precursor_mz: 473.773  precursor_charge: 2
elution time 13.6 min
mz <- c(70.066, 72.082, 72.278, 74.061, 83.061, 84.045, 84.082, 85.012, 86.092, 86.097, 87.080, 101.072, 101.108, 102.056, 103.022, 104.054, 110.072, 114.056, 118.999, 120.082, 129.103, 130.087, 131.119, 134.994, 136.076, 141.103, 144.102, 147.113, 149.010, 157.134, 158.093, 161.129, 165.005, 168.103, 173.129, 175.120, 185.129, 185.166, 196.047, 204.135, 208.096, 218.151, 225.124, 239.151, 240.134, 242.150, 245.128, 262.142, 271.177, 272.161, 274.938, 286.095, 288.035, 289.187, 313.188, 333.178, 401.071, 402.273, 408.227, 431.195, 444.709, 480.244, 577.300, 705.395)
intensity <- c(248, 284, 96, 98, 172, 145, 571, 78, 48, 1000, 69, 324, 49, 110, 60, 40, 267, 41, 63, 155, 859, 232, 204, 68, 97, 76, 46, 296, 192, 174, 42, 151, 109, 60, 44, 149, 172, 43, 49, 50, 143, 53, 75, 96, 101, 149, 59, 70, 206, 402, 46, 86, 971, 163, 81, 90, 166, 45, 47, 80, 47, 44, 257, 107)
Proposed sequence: LQKPFADK (99%)
Modifications: none
Theoretical neutral mass: 945.5284 Da
Matched intensity: 45%
Cleavages seen: 6 of 7
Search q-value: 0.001
Neutral mass: 945.531 Da
Explained peaks: 147.11 (y1) | 262.14 (y2) | 333.18 (y3) | 480.24 (y4) | 577.30 (y5) | 705.40 (y6) | 242.15 (b2) | 129.10 (y1-18) | 130.09 (y1-17) | 408.23 (y7-18(2+)) | 225.12 (b2-17) | 431.20 (PFAD internal) | 70.07 (imm(P)) | 84.05 (imm(Q-17)) | 84.08 (imm(K-17)) | 86.10 (imm(L/I)) | 101.07 (imm(Q)) | 101.11 (imm(K)) | 120.08 (imm(F))

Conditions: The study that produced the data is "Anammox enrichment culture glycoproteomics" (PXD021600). The study's record names Candidatus Kuenenia stuttgartensis and Candidatus Brocadia sapporoensis. The study characterises the surface-layer protein glycosylation of anammox bacteria, mainly Ca. Kuenenia stuttgartiensis, using a new untargeted glycoproteomics approach that bins glycan masses from high-resolution shotgun proteomics data. Enrichment culture biomass and a gel-isolated putative surface-layer protein of Ca. Brocadia sapporoensis were analysed. The sample: material: enrichment culture biomass. Enzyme used for proteolysis: trypsin. Fragment spectra were generated by HCD and measured on Q Exactive.